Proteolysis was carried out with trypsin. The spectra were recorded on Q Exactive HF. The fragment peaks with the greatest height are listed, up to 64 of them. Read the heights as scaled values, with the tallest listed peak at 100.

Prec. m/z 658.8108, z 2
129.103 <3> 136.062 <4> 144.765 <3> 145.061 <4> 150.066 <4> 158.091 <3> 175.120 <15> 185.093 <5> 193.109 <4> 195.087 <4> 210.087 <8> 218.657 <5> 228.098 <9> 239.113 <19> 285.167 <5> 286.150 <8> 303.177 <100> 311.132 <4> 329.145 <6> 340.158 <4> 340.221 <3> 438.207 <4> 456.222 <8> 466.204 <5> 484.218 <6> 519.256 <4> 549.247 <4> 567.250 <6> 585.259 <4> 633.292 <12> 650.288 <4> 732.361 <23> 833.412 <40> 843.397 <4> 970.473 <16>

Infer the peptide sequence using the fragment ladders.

Converting the precursor at m/z 658.8108 (2+) to neutral mass gives 1315.607 Da.

Starting from water plus a proton (19.018), the y series reads from the C-terminus:
y1 175.120: +156.102 = R
y2 303.177: +128.057 = Q
y4 519.256: +216.079 = a gap consistent with C + L/I, or D + T, or E + S
y5 633.292: +114.036 = N
y6 732.361: +99.069 = V
y7 833.412: +101.051 = T
y8 970.473: +137.061 = H
From the last y ion to the whole peptide (MH+): 346.14 = an open gap

b series, N-terminal residue first, counted from a proton (1.007):
b2 145.061: +144.054 = a gap consistent with G + S
b(n) 484.218: +339.157 = an open gap
b(n) 585.259: +101.041 = T

b 145.061 plus y 970.473 differs from the neutral mass plus two protons by 202.09 = a gap consistent with A + M, or C + V, or T + T

So far the sequence reads {144.054}{202.09}HTVN{216.079}QR, with masses in place of the unread parts.

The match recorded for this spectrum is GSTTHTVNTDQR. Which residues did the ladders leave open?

144.054: GS, 144.053 by calculation
202.09: TT, 202.095 by calculation
216.079: TD, 216.075 by calculation
The whole peptide comes to 1315.612 Da, against 1315.607 measured.

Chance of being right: 99%
Annotation: [(145.06, "b2"), (158.09, "y1-17"), (175.12, "y1"), (228.10, "b3-18"), (239.11, "int(TH)"), (285.17, "y2-18"), (286.15, "y2-17"), (303.18, "y2"), (329.15, "b4-18"), (456.22, "a5"), (466.20, "b5-18"), (484.22, "b5"), (519.26, "y4"), (567.25, "b6-18"), (585.26, "b6"), (633.29, "y5"), (650.29, "prec-17^2"), (732.36, "y6"), (833.41, "y7"), (970.47, "y8")]